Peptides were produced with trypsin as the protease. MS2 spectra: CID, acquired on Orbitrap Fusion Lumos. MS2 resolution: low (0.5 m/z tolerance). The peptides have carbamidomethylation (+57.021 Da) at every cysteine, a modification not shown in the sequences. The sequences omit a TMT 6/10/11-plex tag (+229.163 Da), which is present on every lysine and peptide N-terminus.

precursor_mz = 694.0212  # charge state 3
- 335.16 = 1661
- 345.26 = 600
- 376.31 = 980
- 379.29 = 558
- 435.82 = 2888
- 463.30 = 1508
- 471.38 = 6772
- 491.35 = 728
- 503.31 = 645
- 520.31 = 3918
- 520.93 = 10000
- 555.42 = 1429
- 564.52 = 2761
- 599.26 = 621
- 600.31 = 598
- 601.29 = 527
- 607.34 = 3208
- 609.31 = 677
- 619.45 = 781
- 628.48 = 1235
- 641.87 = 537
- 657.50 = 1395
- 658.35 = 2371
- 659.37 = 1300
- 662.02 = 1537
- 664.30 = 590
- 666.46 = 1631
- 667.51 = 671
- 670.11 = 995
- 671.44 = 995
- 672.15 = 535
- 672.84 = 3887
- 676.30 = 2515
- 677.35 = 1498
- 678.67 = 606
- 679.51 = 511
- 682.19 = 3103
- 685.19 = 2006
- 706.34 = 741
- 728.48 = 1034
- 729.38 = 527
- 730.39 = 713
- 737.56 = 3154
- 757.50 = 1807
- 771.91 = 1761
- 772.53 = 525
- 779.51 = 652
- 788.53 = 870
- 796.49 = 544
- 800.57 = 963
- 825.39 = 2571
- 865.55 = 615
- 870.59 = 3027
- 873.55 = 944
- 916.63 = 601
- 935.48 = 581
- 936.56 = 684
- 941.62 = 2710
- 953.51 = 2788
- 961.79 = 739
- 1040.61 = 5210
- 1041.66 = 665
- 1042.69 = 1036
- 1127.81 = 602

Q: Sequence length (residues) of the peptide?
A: 17 amino acid residues.

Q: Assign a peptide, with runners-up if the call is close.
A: QLNTAIAVSQMSSGQCR (firm, 99%)

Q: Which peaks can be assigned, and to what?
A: 335.16 -> y2, 435.82 -> b6 2+, 463.30 -> y3, 471.38 -> b2, 503.31 -> y4-NH3, 520.31 -> y4, 520.93 -> y9 2+ or b8 2+, 555.42 -> b9-H2O 2+, 564.52 -> b9 2+, 607.34 -> y5, 619.45 -> b10-H2O 2+, 628.48 -> b10 2+, 676.30 -> y6-H2O, 728.48 -> b12-H2O 2+, 737.56 -> b12 2+, 757.50 -> b5, 796.49 -> y15-H2O 2+, 800.57 -> b14-H2O 2+, 825.39 -> y7, 870.59 -> b6, 873.55 -> b15 2+, 935.48 -> y8-H2O, 941.62 -> b7, 953.51 -> y8 or b16 2+, 1040.61 -> b8 or y9, 1127.81 -> b9

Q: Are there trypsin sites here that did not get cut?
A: No.

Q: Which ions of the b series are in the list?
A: b2, b5, b6, b7, b9, b10, b12 and b15.

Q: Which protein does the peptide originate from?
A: Huntingtin-interacting protein 1-related protein (HIP1R, O75146), residues 196 to 212.